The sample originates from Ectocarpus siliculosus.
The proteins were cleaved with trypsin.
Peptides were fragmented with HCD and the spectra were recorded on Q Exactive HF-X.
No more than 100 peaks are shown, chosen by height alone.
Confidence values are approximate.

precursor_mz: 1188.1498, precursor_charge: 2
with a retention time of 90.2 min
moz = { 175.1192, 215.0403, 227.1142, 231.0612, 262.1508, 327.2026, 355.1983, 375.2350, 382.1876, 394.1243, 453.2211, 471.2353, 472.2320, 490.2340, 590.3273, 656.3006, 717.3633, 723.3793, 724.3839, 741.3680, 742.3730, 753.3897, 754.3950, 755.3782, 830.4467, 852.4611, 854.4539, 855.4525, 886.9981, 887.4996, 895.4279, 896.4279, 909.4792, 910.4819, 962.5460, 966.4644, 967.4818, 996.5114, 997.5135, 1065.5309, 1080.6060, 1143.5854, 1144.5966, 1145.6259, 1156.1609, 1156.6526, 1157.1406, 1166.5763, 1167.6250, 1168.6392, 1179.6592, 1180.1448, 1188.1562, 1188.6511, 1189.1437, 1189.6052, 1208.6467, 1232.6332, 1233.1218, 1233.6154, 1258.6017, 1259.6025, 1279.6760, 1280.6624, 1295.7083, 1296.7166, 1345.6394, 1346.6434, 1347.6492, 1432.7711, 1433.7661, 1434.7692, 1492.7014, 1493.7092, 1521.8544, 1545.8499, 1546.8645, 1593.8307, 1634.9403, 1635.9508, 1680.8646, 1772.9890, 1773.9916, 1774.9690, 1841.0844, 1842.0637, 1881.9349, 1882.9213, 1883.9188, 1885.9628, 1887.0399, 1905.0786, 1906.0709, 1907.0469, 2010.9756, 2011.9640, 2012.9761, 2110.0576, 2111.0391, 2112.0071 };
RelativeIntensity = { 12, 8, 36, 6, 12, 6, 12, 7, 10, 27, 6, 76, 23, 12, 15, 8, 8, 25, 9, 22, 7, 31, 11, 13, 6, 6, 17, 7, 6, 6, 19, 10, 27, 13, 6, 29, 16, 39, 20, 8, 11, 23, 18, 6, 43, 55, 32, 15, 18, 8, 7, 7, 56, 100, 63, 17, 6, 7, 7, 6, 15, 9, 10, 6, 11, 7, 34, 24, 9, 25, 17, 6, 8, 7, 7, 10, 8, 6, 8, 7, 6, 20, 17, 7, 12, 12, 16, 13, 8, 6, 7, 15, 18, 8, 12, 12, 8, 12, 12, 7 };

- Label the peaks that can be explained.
  227.1142 = y2 +HA, 471.2353 = y4 +PF, 741.3680 = y8, 854.4539 = y9 +L, 1295.7083 = y13, 1432.7711 = y14 +H, 1545.8499 = y15 +I, 1772.9890 = y18 +GGL, 886.9981 = y18^2, 490.2340 = b5, 717.3633 = b8 +IGG, 830.4467 = b9 +L, 1080.6060 = b11 +IH, 1208.6467 = b12 +Q, 1521.8544 = b15 +SLL, 1634.9403 = b16 +L, 1905.0786 = b20, 355.1983 = b4-64, 472.2320 = b5-18, 1887.0399 = b20-18, 1179.6592 = precursor-17^2, 1188.1562 = precursor^2, 382.1876 = internal-PFH, 742.3730 = y8 M+1, 855.4525 = y9 M+1, 887.4996 = y18^2 M+1, 1188.6511 = precursor^2 M+1, 1189.1437 = precursor^2 M+2, 1296.7166 = y13 M+1, 1433.7661 = y14 M+1, 1434.7692 = y14 M+2, 1546.8645 = y15 M+1, 1635.9508 = b16 M+1, 1773.9916 = y18 M+1, 1906.0709 = b20 M+1

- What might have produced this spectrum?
  - LAM[+15.9949]SAIGGLIHQSLLLGGGVPFHA - very strong

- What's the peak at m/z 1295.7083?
  At m/z 1295.7083 the ion is y13, which denotes the last 13 residues (QSLLLGGGVPFHA), charge 1+.